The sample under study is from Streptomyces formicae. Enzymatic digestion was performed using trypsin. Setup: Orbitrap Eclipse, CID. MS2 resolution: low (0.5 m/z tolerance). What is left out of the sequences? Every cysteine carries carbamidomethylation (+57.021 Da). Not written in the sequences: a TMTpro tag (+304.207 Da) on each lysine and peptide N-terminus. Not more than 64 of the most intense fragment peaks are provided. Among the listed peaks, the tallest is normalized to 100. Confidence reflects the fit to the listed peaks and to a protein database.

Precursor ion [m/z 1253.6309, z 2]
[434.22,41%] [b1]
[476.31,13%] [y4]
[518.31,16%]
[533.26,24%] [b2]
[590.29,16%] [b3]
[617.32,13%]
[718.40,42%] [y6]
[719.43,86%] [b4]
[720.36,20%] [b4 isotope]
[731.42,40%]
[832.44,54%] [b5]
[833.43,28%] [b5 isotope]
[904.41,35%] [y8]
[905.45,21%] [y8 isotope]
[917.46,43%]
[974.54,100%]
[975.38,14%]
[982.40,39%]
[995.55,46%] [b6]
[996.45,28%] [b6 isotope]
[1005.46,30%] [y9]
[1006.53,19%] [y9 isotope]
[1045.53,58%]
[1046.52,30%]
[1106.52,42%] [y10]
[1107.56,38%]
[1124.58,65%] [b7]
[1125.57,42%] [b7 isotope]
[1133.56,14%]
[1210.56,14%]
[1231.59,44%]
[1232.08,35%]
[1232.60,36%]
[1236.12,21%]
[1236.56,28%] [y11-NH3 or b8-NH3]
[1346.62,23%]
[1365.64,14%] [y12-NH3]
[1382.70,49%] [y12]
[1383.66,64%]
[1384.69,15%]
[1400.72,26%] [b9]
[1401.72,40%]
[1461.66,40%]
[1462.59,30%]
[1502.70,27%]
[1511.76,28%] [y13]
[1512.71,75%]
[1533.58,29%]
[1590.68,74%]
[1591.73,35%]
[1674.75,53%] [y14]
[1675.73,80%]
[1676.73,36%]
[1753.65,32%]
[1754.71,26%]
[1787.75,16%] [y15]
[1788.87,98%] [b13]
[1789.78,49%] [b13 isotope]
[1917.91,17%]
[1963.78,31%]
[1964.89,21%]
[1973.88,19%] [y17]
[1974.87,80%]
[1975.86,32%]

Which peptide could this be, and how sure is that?
EVGELYEEFTTGELETVTR
How sure: 99%
Runners-up: -

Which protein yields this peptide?
Transcriptional regulator, MarR family (KY5_1990, A0A291Q638), residues 122 to 140.

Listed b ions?
b1, b2, b3, b4, b5, b6, b7, b9 and b13.

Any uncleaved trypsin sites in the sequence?
None were missed.

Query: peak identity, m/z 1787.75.
That peak, m/z 1787.75, is y15: the last 15 residues (LYEEFTTGELETVTR), charge 1+.